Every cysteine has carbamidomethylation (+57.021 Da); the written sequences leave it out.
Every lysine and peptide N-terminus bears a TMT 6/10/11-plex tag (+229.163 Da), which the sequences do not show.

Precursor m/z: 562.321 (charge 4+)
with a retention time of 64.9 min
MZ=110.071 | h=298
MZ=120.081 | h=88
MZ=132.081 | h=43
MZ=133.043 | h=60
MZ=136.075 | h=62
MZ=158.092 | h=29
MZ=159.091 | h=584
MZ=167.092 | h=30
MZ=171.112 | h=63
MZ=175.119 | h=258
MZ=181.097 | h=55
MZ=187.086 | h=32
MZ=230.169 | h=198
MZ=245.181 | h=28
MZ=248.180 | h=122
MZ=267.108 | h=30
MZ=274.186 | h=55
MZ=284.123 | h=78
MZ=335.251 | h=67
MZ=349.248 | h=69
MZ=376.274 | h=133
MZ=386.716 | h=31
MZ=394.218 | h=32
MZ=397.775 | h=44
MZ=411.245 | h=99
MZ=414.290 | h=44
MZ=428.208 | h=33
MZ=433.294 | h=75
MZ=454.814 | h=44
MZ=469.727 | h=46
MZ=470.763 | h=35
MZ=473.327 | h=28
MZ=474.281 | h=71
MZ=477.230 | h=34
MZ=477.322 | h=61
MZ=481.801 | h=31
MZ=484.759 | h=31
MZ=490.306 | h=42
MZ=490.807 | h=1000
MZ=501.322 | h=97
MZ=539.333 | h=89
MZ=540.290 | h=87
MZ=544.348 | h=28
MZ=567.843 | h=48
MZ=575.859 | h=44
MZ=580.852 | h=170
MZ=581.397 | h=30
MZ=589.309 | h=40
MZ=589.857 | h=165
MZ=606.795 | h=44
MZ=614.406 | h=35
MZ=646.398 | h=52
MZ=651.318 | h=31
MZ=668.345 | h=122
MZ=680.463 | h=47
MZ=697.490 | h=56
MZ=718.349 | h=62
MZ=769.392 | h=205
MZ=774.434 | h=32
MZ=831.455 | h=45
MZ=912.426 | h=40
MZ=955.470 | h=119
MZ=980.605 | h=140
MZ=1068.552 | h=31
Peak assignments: y1 +R 175.119 | y2 +V 274.186 | y3 +H 411.245 | y4 +E 540.290 | y5 +Q 668.345 | y6 +T 769.392 | y7 +W 955.470 | y8 +L 1068.552 | b4 697.490 | b4 2+ 349.248 | b5 2+ +P 397.775 | b6 2+ +A 433.294 | b7 +D 980.605 | b7 2+ 490.807 | b8 2+ +P 539.333 | b9 2+ +T 589.857 | b10 2+ +L 646.398 | y1-NH3 158.092 | y3-NH3 394.218 | y5-NH3 651.318 | y7-NH3 2+ 469.727 | y12-NH3 2+ 718.349 | b3-NH3 581.397 | b4-NH3 680.463 | b7-H2O 2+ 481.801 | b9-H2O 2+ 580.852 | int(EH) 267.108 | int(PAD) 284.123 | immonium H 110.071 | immonium W 159.091 | cleaved tag 230.169
ID: RVIVPADPTLWTQEHVR
Conf.: 99%
PTMs: only the fixed ones
Calculated monoisotopic mass: 2245.2534 Da
Matched intensity: 72%
Bonds covered: 13 of 16
From protein: Friend leukemia integration 1 transcription factor (Fli1, P26323)
Neutral mass: 2245.255 Da
Residues whose order the peaks leave open: R1-V4

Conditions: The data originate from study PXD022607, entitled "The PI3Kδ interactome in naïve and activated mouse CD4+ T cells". The material is from Mus musculus. Conditions of this sample: material: CD4+ T cell blasts; extract: streptavidin affinity purification; mixed: p110δ-AviTag vs control pull-down, unstimulated vs TCR-stimulated. Protease: trypsin. The measurements used Q Exactive Plus as the mass spectrometer and HCD for fragmentation.